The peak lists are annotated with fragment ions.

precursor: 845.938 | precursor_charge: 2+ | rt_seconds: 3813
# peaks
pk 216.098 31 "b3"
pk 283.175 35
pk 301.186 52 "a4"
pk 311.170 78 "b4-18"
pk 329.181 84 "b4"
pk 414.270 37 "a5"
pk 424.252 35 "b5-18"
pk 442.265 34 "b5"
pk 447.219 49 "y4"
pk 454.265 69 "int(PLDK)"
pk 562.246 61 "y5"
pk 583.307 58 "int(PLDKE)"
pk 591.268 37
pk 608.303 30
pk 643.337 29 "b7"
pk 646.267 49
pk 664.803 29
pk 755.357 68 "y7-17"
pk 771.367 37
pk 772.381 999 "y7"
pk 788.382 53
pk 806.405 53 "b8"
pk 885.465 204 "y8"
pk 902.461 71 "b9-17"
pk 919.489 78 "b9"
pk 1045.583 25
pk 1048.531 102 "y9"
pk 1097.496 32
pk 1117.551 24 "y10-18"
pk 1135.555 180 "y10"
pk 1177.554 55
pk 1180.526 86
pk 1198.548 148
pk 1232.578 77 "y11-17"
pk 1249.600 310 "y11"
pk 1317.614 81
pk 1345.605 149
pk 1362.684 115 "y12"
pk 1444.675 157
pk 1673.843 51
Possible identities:
1) AGSILNSYIPLDKEGN 0.99
Chemical formula: C74H119N19O26 | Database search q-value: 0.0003 | Stretches of unproven order: A1-S3, P10-L11, K13-N16

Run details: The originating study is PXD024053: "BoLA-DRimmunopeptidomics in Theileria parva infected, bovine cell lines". The sample is from Bos taurus. No digest: the peptides were measured without adding a protease.